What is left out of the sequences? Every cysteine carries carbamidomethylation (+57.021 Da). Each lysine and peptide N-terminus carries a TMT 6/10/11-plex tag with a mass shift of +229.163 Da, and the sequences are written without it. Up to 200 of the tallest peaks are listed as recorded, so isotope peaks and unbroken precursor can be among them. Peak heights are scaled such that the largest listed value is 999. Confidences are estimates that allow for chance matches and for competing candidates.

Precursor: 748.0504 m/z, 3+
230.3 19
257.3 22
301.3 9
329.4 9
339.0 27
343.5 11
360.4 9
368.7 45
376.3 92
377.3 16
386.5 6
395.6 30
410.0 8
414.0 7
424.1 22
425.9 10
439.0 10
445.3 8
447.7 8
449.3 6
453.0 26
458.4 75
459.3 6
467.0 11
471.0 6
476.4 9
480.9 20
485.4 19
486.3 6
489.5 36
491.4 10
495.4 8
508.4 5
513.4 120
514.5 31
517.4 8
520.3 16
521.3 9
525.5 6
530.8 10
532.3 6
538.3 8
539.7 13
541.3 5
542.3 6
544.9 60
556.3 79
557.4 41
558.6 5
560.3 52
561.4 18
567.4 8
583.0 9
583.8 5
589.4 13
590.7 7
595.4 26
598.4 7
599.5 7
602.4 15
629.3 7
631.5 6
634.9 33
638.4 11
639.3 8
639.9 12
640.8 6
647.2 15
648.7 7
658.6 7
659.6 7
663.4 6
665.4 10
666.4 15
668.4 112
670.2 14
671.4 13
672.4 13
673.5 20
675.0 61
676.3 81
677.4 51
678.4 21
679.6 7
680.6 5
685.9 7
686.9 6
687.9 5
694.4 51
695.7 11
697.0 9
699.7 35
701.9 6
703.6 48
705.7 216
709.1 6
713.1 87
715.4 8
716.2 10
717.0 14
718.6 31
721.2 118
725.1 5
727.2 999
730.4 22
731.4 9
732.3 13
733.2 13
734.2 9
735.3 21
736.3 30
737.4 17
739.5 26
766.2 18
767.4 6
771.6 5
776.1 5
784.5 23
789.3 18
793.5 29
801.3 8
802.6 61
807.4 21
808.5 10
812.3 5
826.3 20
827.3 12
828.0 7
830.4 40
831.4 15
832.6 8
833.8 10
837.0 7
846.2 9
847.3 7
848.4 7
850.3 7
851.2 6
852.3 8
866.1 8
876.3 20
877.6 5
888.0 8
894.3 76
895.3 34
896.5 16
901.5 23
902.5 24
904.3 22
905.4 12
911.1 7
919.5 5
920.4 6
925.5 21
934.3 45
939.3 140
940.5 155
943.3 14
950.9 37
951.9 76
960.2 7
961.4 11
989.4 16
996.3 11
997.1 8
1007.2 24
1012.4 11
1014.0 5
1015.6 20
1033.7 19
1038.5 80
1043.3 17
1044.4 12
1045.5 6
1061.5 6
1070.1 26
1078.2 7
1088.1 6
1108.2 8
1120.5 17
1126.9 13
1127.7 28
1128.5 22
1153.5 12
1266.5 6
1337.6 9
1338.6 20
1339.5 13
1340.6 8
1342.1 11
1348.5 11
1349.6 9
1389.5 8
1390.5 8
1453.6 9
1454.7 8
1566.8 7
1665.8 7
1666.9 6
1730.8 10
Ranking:
#1 VM(+15.99)LM(+15.99)ASPSMEDLYHK | near certain
Elemental formula: C92[13C]8H162N20[15N]2O29S3
Monoisotopic mass: 2241.1249 Da
Matched intensity: 34%
Bond coverage: 8 of 14
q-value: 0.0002
Protein's organism: Homo sapiens
Observed mass: 2241.129 Da
Fragment ions: [(727.2, "b11 2+"), (513.4, "y2"), (376.3, "y1"), (676.3, "y3"), (894.3, "b6"), (458.4, "b2-H2O"), (675.0, "y9 2+"), (934.3, "b14 2+"), (895.3, "b6 iso1"), (514.5, "y2 iso1"), (736.3, "b4"), (257.3, "y2 2+"), (807.4, "b5"), (1338.6, "b10"), (737.4, "b4 iso1"), (377.3, "y1 iso1"), (1339.5, "b10 iso1"), (808.5, "b5 iso1"), (459.3, "b2-H2O iso1")]

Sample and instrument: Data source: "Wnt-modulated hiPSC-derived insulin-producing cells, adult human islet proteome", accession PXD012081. The sample under study is from Homo sapiens. Conditions of this sample: run type: fraction series; material: hiPSC-derived pancreatic endocrine cells and adult pancreatic islets (mixed in TMT pool); extract: basic pH reversed-phase peptide fraction. Protease: trypsin. Recorded with CID fragmentation (instrument: Orbitrap Fusion). Fragment masses are of low resolution, good to about 0.5 m/z.